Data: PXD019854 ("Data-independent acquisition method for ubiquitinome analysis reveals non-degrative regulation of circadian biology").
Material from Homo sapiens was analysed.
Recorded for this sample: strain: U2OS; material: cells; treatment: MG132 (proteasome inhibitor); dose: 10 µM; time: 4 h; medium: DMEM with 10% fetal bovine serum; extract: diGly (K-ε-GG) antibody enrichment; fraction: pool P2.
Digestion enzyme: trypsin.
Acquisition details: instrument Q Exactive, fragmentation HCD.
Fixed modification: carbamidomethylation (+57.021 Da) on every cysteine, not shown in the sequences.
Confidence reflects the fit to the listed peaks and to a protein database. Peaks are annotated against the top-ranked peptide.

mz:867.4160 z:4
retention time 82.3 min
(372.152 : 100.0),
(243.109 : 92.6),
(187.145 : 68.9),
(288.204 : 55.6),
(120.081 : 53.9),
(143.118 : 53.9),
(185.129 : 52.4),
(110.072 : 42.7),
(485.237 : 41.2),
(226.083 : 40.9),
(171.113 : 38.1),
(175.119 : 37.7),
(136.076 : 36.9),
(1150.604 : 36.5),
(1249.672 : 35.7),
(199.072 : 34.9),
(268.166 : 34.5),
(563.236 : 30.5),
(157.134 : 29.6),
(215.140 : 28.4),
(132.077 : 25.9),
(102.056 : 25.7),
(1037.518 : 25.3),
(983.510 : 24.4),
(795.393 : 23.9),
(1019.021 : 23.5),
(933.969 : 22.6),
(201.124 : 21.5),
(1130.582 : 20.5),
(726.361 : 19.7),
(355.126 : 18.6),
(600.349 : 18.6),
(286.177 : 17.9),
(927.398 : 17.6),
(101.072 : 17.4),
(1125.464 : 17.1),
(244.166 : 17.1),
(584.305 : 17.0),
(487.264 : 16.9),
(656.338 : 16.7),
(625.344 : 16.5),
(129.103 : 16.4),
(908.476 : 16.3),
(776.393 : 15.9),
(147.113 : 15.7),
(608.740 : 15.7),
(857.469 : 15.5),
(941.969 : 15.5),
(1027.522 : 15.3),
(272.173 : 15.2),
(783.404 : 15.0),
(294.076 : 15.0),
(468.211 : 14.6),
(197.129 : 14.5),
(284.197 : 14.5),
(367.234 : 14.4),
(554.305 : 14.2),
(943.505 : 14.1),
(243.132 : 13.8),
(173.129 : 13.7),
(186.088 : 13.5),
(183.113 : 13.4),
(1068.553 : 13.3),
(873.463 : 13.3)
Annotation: none
Suggested sequence: no confident match